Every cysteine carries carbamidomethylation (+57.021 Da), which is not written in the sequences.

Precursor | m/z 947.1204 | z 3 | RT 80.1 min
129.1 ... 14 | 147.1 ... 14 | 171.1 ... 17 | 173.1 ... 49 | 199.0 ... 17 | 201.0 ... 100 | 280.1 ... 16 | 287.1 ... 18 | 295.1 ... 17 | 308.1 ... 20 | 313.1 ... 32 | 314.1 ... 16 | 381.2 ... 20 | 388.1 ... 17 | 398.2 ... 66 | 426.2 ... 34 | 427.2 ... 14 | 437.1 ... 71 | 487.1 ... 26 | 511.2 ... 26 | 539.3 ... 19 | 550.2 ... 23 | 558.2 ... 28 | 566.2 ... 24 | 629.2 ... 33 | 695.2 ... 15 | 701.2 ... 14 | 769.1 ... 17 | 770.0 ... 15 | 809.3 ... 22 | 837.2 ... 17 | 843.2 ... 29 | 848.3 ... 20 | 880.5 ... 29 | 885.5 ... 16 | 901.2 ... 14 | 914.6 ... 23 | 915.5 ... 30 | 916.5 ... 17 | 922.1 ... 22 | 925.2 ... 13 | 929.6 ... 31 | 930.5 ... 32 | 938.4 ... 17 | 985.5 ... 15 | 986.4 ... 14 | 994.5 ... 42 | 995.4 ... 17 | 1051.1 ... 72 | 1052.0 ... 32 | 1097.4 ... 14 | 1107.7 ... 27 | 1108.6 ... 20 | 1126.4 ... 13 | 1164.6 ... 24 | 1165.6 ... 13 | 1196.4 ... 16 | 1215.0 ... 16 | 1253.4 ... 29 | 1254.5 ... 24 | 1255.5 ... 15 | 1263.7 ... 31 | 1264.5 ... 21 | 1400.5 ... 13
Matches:
* AELPTNLLEYTGHFGGGCINEGQSFK - 99%
Mods: only the fixed ones
Theoretical neutral mass: 2838.3283 Da
Mass error: +3.9 ppm
Matched intensity: 43%
Backbone bonds with an ion: 18 of 25
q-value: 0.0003
Precursor neutral mass: 2838.339 Da
Order taken from the database: A1-E2, T11-G12, G16-I19, G22-Q23, S24-F25
Matched peaks: 147.1 -> y1, 381.2 -> y3, 566.2 -> y5, 695.2 -> y6, 809.3 -> y7, 1196.4 -> y11, 1253.4 -> y12, 1400.5 -> y13, 769.1 -> y14++, 848.3 -> y16++, 929.6 -> y17++, 994.5 -> y18++, 1051.1 -> y19++, 1107.7 -> y20++, 1164.6 -> y21++, 1215.0 -> y22++, 1263.7 -> y23++, 880.5 -> y24+++, 201.0 -> b2, 129.1 -> y1-H2O, 985.5 -> y18-H2O++, 1126.4 -> b10-H2O, 173.1 -> a2, 701.2 -> y19+++ or y13++, 1254.5 -> y12 isotope

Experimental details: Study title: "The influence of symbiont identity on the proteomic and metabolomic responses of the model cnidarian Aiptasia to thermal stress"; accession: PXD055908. This sample is of Exaiptasia diaphana origin. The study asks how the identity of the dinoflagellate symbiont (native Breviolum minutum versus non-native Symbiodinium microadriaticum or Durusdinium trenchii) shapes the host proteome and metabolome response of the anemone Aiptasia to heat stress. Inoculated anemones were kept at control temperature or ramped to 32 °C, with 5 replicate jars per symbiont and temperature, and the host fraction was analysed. The sample: material: host tissue fraction (symbionts removed). Cleaved with trypsin. Instrument: Orbitrap Fusion Lumos, HCD. Low-resolution MS/MS; allow 0.5 m/z on fragment masses.